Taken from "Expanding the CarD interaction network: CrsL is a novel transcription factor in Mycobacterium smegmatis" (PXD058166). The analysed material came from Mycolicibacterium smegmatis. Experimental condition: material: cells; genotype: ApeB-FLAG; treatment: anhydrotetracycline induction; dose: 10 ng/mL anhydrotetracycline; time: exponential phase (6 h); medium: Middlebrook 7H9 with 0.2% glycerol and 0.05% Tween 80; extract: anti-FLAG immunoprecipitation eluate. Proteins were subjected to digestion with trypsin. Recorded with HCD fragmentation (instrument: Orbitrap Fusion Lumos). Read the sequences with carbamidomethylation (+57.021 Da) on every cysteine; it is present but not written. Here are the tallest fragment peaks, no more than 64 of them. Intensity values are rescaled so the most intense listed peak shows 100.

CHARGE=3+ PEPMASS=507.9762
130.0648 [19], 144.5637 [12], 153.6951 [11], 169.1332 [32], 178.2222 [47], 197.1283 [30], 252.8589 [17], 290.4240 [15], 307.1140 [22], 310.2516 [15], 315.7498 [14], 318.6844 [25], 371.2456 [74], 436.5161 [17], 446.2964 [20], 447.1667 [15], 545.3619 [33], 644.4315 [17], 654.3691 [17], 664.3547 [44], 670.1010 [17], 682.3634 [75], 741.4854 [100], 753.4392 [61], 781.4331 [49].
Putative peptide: ELRPWVPVVSLVK [0.90]
Elemental formula: C73H120N18O17 | Theoretical neutral mass: 1520.9079 Da | Intensity explained: 69% | Protein: Glycerol-3-phosphate dehydrogenase [NAD(P)+] (gpsA, A0QRJ6) | Species: Mycolicibacterium smegmatis | Neutral mass: 1520.907 Da
Assigned peaks: {"446.2964": "y4", "545.3619": "y5 +V", "644.4315": "y6 +V", "741.4854": "y7 +P", "371.2456": "y7^2+", "682.3634": "b5", "781.4331": "b6 +V", "664.3547": "b5-H2O", "654.3691": "a5", "753.4392": "a6", "169.1332": "int(VP-CO)", "197.1283": "int(VP)"}